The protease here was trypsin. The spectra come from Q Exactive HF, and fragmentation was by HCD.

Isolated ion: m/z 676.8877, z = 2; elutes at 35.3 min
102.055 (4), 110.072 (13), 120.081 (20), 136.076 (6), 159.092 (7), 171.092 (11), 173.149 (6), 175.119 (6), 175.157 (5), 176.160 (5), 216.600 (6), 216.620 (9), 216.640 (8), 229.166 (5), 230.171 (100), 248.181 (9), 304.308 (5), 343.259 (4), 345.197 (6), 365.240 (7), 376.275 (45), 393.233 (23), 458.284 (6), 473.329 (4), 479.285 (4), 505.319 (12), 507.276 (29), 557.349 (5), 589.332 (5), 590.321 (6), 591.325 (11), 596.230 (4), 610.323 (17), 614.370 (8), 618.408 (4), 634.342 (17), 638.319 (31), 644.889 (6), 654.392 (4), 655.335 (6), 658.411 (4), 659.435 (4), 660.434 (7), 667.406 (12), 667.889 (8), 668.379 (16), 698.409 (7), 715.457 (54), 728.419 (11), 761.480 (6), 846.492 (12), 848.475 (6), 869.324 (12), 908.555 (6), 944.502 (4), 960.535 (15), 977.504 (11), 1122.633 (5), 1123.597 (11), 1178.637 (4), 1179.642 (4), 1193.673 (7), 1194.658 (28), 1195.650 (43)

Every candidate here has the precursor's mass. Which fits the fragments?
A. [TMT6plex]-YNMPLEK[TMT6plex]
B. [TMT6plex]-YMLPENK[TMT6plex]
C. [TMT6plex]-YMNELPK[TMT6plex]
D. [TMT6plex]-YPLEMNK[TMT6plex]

A; [TMT6plex]-YNMPLEK[TMT6plex]. Compare the matched b and y ions: 10 for A, 4 for B, 7 for C and 4 for D.

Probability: 0.99
Fragment assignments: 102.055 = imm. E | 136.076 = imm. Y | 230.171 = cleaved tag | 365.240 = a1+ | 376.275 = y1+ | 393.233 = b1+ | 479.285 = a2+ | 505.319 = y2+ | 507.276 = b2+ | 610.323 = a3+ | 618.408 = y3+ | 638.319 = b3+ | 667.889 = prec-H2O++ | 668.379 = prec-NH3++ | 715.457 = y4+ | 846.492 = y5+ | 960.535 = y6+ | 977.504 = b6+